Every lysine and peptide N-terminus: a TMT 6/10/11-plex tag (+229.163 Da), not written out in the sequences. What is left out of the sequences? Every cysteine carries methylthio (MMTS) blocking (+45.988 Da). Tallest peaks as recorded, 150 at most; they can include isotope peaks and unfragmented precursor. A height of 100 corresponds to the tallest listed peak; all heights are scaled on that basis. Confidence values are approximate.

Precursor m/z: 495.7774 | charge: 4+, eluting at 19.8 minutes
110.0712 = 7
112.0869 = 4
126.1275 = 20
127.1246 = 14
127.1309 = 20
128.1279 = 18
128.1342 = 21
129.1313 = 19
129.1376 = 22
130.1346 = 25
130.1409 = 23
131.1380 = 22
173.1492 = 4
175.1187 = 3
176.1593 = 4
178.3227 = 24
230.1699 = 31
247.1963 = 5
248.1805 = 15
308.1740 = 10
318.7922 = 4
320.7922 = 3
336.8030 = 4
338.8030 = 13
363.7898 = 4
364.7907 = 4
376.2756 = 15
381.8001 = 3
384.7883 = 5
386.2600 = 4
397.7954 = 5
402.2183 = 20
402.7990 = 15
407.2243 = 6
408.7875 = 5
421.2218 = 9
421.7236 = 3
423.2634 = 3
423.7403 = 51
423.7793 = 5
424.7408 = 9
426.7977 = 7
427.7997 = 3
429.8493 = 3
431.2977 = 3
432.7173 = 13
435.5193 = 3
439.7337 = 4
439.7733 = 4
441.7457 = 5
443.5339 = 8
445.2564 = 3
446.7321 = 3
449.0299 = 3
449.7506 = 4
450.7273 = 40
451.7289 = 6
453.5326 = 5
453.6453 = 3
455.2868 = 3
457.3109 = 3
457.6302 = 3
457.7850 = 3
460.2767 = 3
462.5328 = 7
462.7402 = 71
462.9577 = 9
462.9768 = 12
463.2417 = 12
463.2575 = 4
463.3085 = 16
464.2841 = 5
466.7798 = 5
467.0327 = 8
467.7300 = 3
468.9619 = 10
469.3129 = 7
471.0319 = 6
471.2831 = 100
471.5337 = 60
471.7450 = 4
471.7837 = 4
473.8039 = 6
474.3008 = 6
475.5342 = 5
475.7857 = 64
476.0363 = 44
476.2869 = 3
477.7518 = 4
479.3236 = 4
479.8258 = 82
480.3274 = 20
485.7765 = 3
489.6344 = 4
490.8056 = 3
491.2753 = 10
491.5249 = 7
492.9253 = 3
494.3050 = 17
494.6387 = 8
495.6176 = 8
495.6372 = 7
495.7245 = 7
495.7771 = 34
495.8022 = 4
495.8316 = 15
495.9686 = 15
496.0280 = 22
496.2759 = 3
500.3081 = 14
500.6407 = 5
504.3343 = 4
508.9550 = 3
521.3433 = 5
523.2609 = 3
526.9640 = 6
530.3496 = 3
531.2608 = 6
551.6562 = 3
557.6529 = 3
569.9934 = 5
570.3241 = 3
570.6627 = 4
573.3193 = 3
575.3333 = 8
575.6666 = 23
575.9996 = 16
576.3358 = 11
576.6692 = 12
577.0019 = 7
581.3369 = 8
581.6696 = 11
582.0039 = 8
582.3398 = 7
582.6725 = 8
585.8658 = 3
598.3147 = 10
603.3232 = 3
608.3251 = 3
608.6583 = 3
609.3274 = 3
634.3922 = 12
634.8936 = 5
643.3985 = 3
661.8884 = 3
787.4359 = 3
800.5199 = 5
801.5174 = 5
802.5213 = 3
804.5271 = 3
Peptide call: GDGRPET[Phospho]PKQK 99%
PTMs: phosphorylation on T7 | Elemental formula: C74[13C]12H146N20[15N]3O27P | Calculated monoisotopic mass: 1979.0810 Da | Precursor error: -0.2 ppm | Cleavages seen: 7 of 10 | Protein match: Nipped-B-like protein (Nipbl, Q6KCD5) | Location: 729-739 | Taxon: Mus musculus | Measured neutral mass: 1979.080 Da | Order not fixed by the main ion series: G1-D2, G3-R4, P5-E6
Fragment matches: 112.09 is imm R-NH3, 126.13 is tag reporter, 127.12 is tag reporter, 127.13 is tag reporter, 128.13 is tag reporter, 128.13 is tag reporter, 129.13 is tag reporter, 129.14 is tag reporter, 130.13 is tag reporter, 130.14 is tag reporter, 131.14 is tag reporter, 230.17 is cleaved tag, 308.17 is b4++, 376.28 is y1, 402.22 is b2, 421.22 is b6++, 421.72 is b6++ isotope, 431.30 is y3++, 462.74 is b7-H3PO4++, 463.24 is b7-H3PO4++ isotope, 471.28 is precursor-H3PO4++++, 471.53 is precursor-H3PO4++++ isotope, 471.78 is precursor-H3PO4++++ 2nd isotope, 479.83 is y4++, 480.33 is y4++ isotope, 491.28 is precursor-H2O++++, 491.52 is precursor-NH3++++, 492.93 is b9+++, 495.78 is precursor++++, 504.33 is y2, 521.34 is y5-H3PO4++, 526.96 is y9+++, 585.87 is y6-H3PO4++, 598.31 is b4-NH3, 634.39 is y7-H3PO4++, 634.89 is y7-H3PO4++ isotope

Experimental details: The sample material stems from Mus musculus. Recorded for this sample: strain: C57BL/6J; material: quadriceps muscle; extract: TiO2 phosphopeptide enrichment (acetyl-lysine flow-through); sex: female; mixed groups: young, aged, aged + Corylin, pooled reference. The digest was prepared with trypsin. Analysis was carried out on Orbitrap Fusion Lumos.